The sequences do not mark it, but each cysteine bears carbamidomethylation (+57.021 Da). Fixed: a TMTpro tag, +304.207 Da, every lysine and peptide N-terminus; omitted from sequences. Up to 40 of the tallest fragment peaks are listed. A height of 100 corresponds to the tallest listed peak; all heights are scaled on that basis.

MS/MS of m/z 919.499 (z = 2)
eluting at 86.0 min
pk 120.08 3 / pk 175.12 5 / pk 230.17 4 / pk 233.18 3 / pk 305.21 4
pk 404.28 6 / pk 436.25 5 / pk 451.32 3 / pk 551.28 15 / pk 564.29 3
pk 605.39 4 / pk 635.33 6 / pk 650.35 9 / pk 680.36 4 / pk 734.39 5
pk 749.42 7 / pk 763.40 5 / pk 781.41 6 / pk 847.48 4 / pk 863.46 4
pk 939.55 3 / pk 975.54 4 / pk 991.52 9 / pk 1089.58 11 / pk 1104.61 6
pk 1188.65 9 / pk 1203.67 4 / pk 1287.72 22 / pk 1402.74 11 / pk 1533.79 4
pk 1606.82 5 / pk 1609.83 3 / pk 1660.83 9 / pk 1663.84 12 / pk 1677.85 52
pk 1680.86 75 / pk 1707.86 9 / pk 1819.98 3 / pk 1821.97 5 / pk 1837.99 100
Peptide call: MDVVNQLVAGGQFR (0.99)
Formula: C74[13C]7H133N21[15N]2O23S; Calculated monoisotopic mass: 1836.9841 Da; Backbone bonds with an ion: 10 of 13; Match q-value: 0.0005; Precursor neutral mass: 1836.983 Da; Stretches of unproven order: G10-F13
Peaks accounted for:
pk 120.08 3 = immonium F / pk 175.12 5 = y1 / pk 230.17 4 = unknown / pk 233.18 3 = unknown / pk 305.21 4 = intact tag
pk 404.28 6 = unknown / pk 436.25 5 = b1 / pk 451.32 3 = unknown / pk 551.28 15 = b2 / pk 564.29 3 = y5
pk 605.39 4 = unknown / pk 635.33 6 = y6 / pk 650.35 9 = b3 / pk 680.36 4 = unknown / pk 734.39 5 = y7
pk 749.42 7 = b4 / pk 763.40 5 = unknown / pk 781.41 6 = unknown / pk 847.48 4 = y8 / pk 863.46 4 = b5
pk 939.55 3 = unknown / pk 975.54 4 = y9 / pk 991.52 9 = b6 / pk 1089.58 11 = y10 / pk 1104.61 6 = b7
pk 1188.65 9 = y11 / pk 1203.67 4 = b8 / pk 1287.72 22 = y12 / pk 1402.74 11 = y13 / pk 1533.79 4 = unknown
pk 1606.82 5 = unknown / pk 1609.83 3 = unknown / pk 1660.83 9 = unknown / pk 1663.84 12 = unknown / pk 1677.85 52 = unknown
pk 1680.86 75 = unknown / pk 1707.86 9 = unknown / pk 1819.98 3 = unknown / pk 1821.97 5 = unknown / pk 1837.99 100 = precursor

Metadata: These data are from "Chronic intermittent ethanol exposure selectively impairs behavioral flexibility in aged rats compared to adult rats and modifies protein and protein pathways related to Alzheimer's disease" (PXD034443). The sample comes from Rattus norvegicus. The sample: material: hippocampus; time: aged (70 weeks old at start); tmt mix: ethanol gavage and water gavage rats; fraction: 5. Enzyme used for proteolysis: trypsin. The peptides were measured on Q Exactive HF.